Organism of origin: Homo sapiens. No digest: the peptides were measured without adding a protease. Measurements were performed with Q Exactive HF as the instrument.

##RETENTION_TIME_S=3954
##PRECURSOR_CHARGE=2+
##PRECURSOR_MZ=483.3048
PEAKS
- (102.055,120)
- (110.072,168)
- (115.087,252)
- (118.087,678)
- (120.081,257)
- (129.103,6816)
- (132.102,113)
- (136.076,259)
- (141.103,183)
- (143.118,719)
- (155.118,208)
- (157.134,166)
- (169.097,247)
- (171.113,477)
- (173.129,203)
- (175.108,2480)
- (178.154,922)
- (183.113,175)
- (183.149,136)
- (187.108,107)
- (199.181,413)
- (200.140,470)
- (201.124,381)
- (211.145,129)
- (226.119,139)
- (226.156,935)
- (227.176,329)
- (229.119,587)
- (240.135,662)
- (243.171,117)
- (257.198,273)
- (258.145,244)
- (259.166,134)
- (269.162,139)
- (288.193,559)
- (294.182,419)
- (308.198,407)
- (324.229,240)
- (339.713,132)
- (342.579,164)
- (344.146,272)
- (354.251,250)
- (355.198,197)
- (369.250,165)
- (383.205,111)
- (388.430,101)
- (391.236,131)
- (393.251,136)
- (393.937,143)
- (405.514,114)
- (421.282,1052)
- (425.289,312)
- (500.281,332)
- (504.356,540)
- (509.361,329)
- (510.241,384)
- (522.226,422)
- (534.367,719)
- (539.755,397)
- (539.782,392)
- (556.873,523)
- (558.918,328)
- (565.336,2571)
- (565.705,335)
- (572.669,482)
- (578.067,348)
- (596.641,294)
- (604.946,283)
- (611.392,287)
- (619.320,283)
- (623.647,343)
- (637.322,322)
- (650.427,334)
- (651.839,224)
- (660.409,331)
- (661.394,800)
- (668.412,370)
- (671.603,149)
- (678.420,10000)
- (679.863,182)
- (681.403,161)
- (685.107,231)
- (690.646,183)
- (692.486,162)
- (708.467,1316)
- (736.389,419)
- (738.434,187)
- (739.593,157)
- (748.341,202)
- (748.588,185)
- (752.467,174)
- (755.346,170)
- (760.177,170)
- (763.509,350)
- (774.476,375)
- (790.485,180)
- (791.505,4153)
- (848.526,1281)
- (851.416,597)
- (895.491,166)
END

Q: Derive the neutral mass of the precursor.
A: That works out to 964.595 Da: (m/z − 1.00728) × 2.

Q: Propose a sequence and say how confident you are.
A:
- KEPPLLLGV (firm, 99%)

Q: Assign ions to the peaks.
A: {"102.055": "E immonium", "118.087": "y1+", "143.118": "LG-CO internal", "171.113": "LG internal", "175.108": "y2+", "183.149": "PL-CO internal", "199.181": "LL-CO internal", "211.145": "PL internal", "227.176": "LL internal", "240.135": "b2-H2O+", "258.145": "b2+", "288.193": "y3+", "308.198": "PPL internal", "324.229": "PLL internal", "339.713": "b6++", "355.198": "b3+", "421.282": "PPLL internal", "534.367": "PPLLL internal", "565.336": "b5+", "650.427": "a6+", "660.409": "b6-H2O+", "661.394": "b6-NH3+", "678.420": "b6+", "708.467": "y7+", "763.509": "a7+", "774.476": "b7-NH3+", "791.505": "b7+", "848.526": "b8+"}

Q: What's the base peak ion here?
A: The annotation at m/z 678.420 is b6+, which stands for the first 6 residues (KEPPLL), charge 1+.

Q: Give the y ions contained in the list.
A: y1, y2, y3 and y7.